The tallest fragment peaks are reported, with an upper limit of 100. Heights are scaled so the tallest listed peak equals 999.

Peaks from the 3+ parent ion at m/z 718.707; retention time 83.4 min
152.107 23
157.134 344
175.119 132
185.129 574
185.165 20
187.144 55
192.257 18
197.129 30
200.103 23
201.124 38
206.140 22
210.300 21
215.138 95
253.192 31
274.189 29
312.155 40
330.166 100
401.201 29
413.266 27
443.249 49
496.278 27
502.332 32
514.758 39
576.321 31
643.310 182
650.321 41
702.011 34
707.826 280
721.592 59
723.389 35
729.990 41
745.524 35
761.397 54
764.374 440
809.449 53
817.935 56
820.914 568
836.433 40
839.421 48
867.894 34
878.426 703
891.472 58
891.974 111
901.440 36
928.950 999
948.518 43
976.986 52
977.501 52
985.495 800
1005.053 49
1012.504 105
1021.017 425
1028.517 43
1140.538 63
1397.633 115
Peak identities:
ion	m/z
a2	157.134
y1	175.119
b2	185.129
int LT-CO	187.144
int LT-H2O	197.129
int LT	215.138
y2	274.189
int LTD-H2O	312.155
int LTD	330.166
int ALTD	401.201
y3-NH3	413.266
int LTDI	443.249
b5-H2O	496.278
y7^2	514.758
y4-NH3	576.321
y9^2	643.310
y10^2	707.826
y5-NH3	723.389
y11^2	764.374
y12^2	820.914
y13^2	878.426
y14^2	928.950
y15-NH3^2	976.986
y15^2	985.495
y16-NH3^2	1012.504
y16^2	1021.017
y7	1028.517
y8-NH3	1140.538
y10-NH3	1397.633
Proposed peptides:
  LALTDILEQEQC(+57.02)FYRVR (99%)
Molecular formula: C95H152N26O29S
Theoretical neutral mass: 2153.0939 Da
Explained intensity: 86%
Source protein: Transcription initiation factor TFIID subunit 2 (TAF2, Q6P1X5)
Species: Homo sapiens
Measured neutral mass: 2153.099 Da
Order taken from the database: Q9-E10, Q11-R15

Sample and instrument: Sample: Homo sapiens. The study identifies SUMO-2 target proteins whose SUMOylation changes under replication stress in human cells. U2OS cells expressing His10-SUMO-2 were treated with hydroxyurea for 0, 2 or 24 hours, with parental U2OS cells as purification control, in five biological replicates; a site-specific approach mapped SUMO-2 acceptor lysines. Conditions of this sample: strain: U2OS; treatment: hydroxyurea; time: 2 h; extract: His10-SUMO-2 conjugate purification (denaturing). Enzyme used for proteolysis: trypsin. Ion dissociation was performed by HCD.